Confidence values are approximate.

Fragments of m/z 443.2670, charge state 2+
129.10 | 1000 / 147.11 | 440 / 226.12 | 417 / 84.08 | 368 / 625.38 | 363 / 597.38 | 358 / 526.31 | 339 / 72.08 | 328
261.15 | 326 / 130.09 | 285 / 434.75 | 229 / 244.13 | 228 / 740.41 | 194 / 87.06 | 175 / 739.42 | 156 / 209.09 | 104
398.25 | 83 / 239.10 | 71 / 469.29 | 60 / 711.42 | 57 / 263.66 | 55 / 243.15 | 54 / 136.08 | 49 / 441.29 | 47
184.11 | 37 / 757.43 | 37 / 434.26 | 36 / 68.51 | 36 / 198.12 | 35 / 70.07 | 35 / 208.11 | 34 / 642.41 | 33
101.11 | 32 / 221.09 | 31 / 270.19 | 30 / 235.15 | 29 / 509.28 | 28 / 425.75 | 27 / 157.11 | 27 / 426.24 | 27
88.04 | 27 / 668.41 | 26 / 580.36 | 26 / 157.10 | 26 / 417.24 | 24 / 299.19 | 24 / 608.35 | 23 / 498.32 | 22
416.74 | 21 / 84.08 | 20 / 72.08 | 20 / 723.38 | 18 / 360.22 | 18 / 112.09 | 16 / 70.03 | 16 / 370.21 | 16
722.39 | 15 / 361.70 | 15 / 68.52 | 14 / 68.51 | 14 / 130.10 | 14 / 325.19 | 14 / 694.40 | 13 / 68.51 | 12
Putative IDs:
1) RLQAGVNK - 99%
PTMs: none
Calculated mass: 884.5192 Da
Error: +0.3 ppm
Share of listed intensity explained: 78%
Protein: Chaperonin 60 subunit beta 1, chloroplastic (CPN60B1, P21240)
Ions assigned: 129.10 -> y1-H2O, 147.11 -> y1, 84.08 -> Imm-K-NH3, 625.38 -> b6, 597.38 -> a6, 526.31 -> b5, 72.08 -> Imm-V, 261.15 -> y2, 130.09 -> y1-NH3, 434.75 -> precursor-NH3 2+, 244.13 -> y2-NH3, 87.06 -> Imm-N, 739.42 -> b7, 398.25 -> b3, 469.29 -> b4, 711.42 -> a7, 263.66 -> b5 2+, 243.15 -> y2-H2O, 441.29 -> a4, 434.26 -> precursor-H2O 2+, 101.11 -> Imm-K, 270.19 -> b2, 235.15 -> b4 2+, 509.28 -> b5-NH3, 157.10 -> int. GV, 417.24 -> y4, 608.35 -> b6-NH3, 498.32 -> a5, 360.22 -> y3, 112.09 -> Imm-R-NH3, 370.21 -> b7 2+, 722.39 -> b7-NH3

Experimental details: Sample species: Arabidopsis thaliana. Proteins were digested with trypsin. These spectra were measured on Q Exactive.